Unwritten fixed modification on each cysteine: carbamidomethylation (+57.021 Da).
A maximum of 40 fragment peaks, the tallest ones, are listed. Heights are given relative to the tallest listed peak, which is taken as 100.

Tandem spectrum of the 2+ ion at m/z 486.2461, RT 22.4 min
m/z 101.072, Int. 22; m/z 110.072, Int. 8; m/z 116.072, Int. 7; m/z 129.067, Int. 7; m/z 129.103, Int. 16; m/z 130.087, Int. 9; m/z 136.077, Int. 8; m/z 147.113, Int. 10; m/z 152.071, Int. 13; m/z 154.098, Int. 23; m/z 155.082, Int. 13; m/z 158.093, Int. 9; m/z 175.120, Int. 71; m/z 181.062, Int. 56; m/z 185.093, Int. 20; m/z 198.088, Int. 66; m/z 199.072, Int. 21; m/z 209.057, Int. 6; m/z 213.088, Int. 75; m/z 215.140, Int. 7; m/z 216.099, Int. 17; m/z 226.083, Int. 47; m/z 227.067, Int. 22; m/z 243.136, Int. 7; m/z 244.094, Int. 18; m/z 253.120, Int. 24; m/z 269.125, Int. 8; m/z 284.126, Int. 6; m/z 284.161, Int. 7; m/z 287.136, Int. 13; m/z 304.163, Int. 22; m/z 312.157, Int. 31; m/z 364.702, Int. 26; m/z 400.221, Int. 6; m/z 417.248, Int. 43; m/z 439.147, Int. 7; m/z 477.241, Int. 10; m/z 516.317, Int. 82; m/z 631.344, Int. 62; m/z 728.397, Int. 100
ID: QDPDVIER
P(correct): 0.99
Close rivals: nothing close
Modifications: none; Theoretical neutral mass: 970.4720 Da; Share of listed intensity explained: 70%; Backbone bonds with an ion: 6 of 7; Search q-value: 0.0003; From protein: Hemopexin (HPX, F6X1I8); Protein positions: 44-51; Observed mass: 970.478 Da
Annotated peaks: {"y1": 175.120, "y2": 304.163, "y3": 417.248, "y4": 516.317, "y5": 631.344, "y6": 728.397, "y6++": 364.702, "b2": 244.094, "y1-NH3": 158.093, "y2-NH3": 287.136, "y3-NH3": 400.221, "b2-H2O": 226.083, "b2-NH3": 227.067, "b4-NH3": 439.147, "a1": 101.072, "a2": 216.099, "precursor-H2O++": 477.241, "internal DP-CO": 185.093, "internal DP": 213.088, "internal IE-CO": 215.140, "internal IE": 243.136, "internal PDV": 312.157}

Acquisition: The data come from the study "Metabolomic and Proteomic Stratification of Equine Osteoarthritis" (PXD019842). The sample originates from Equus caballus. Experimental condition: material: synovial fluid; extract: native (no depletion). Peptides were generated by digestion with trypsin. Spectra were acquired on Q Exactive.